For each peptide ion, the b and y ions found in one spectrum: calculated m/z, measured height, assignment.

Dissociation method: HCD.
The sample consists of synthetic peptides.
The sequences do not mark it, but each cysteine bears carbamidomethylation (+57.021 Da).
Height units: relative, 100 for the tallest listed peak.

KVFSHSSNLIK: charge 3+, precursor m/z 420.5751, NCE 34
147.1128 100 y1
228.1707 5 b2
260.1969 31 y2
300.1686 7 b5^2
343.6847 3 b6^2
373.2809 7 y3
375.2391 2 b3
387.2007 7 b7^2
399.7271 34 y7^2
443.2431 38 y8^2
444.2221 33 b8^2
462.2711 5 b4
487.3239 3 y4
500.7642 8 b9^2
516.7773 31 y9^2
557.3062 7 b10^2
566.3115 15 y10^2
574.3559 20 y5
599.3300 8 b5
661.3879 61 y6
686.3621 3 b6
798.4468 16 y7
885.4789 26 y8
887.4370 25 b8
1000.5211 8 b9
1032.5472 3 y9

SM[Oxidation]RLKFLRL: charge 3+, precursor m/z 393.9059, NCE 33
132.1019 2 y1
196.0916 4 b3^2
235.0747 2 b2
274.6814 5 y4^2
288.2030 29 y2
338.7289 3 y5^2
390.2153 2 b6^2
391.1758 23 b3
401.2871 58 y3
473.3214 12 y7^2
504.2599 6 b4
546.8392 5 y8^2
548.3555 100 y4
632.3549 3 b5
676.4504 12 y5
789.5345 3 y6

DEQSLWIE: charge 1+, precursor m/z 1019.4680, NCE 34
148.0604 5 y1
245.0768 74 b2
261.1445 23 y2
373.1354 97 b3
447.2238 13 y3
460.1674 100 b4
573.2515 41 b5
759.3308 64 b6
872.4149 15 b7

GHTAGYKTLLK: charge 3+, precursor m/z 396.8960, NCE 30
147.1128 62 y1
187.1441 27 y3^2
195.0876 100 b2
237.6679 2 y4^2
260.1969 43 y2
296.1353 22 b3
301.7154 4 y5^2
367.1725 9 b4
373.2809 16 y3
383.2471 2 y6^2
408.7036 8 b8^2
411.7578 8 y7^2
424.1939 30 b5
447.2764 9 y8^2
465.2456 6 b9^2
474.3286 50 y4
497.8002 17 y9^2
521.7877 2 b10^2
587.2573 24 b6
602.4236 15 y5
715.3522 6 b7
765.4869 3 y6
816.3999 3 b8
822.5084 11 y7
893.5455 3 y8

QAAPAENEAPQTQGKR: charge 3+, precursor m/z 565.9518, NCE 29
175.1190 5 y1
200.1030 15 b2
271.1401 15 b3
295.1745 2 y5^2
360.2354 5 y3
407.7301 48 y7^2
439.2299 1 b5
443.2487 16 y8^2
488.2939 4 y4
507.7700 4 y9^2
564.7914 16 y10^2
568.2725 3 b6
589.3416 13 y5
629.3127 22 y11^2
664.8313 25 y12^2
682.3155 3 b7
713.3577 100 y13^2
717.4002 6 y6
748.8762 38 y14^2
784.3948 6 y15^2
811.3581 3 b8
814.4530 76 y7
882.3952 1 b9
885.4901 14 y8
1014.5327 3 y9
1128.5756 3 y10
1257.6182 2 y11

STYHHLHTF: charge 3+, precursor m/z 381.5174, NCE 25
166.0863 32 y1
189.0870 23 b2
267.1339 38 y2
327.6715 9 y5^2
396.2010 44 y6^2
404.1928 26 y3
438.7092 16 b7^2
477.7327 100 y7^2
489.2330 10 b8^2
517.2769 10 y4
528.2565 65 y8^2
626.2681 3 b5
654.3358 38 y5
739.3522 7 b6
791.3947 14 y6

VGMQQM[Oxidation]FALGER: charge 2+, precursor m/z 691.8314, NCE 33
157.0972 11 b2
175.1190 34 y1
288.1376 14 b3
304.1616 10 y2
361.1830 100 y3
416.1962 16 b4
420.2076 4 y7^2
474.2671 65 y4
484.2369 7 y8^2
544.2548 8 b5
545.3042 68 y5
548.2662 11 y9^2
613.7864 7 y10^2
642.2972 4 y11^2
692.3726 95 y6
839.4080 56 y7
909.3958 4 b8
967.4666 67 y8
1022.4798 1 b9
1079.5012 7 b10
1095.5251 22 y9
1226.5657 3 y10
1283.5872 9 y11